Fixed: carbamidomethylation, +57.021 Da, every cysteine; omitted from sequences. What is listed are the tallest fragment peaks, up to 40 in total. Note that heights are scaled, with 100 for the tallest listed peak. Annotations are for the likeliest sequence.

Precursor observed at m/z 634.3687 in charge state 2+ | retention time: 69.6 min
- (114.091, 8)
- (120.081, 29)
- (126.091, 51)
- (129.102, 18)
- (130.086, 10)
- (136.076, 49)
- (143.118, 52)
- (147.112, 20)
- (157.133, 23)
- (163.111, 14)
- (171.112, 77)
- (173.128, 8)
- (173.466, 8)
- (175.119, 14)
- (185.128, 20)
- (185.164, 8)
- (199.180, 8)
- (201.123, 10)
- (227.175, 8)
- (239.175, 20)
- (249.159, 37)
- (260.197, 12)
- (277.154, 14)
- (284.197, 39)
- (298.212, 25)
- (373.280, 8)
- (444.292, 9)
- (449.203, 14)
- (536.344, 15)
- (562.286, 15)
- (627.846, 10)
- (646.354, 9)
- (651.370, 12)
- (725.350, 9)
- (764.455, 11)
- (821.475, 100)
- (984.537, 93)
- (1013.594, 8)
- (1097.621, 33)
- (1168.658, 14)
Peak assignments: 147.112 y1, 260.197 y2, 373.280 y3, 536.344 y4, 651.370 y5, 764.455 y6, 821.475 y7, 984.537 y8, 1097.621 y9, 1168.658 y10, 171.112 b2, 284.197 b3, 129.102 y1-H2O, 130.086 y1-NH3, 143.118 a2, 157.133 int(AL-CO), 185.128 int(AL), 199.180 int(LI-CO), 227.175 int(LI), 249.159 int(LY-CO), 277.154 int(LY), 449.203 int(YGID), 136.076 imm(Y)
Match: VALYGIDYLIK (0.99)
Chemical formula: C62H98N12O16
Precursor error: +0.4 ppm
Share of listed intensity explained: 73%
Backbone bonds with an ion: 10 of 10
Precursor neutral mass: 1266.723 Da
Order taken from the database: none

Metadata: Digestion of the proteins employed trypsin. The instrument in this experiment was Orbitrap Fusion; ions were fragmented by HCD.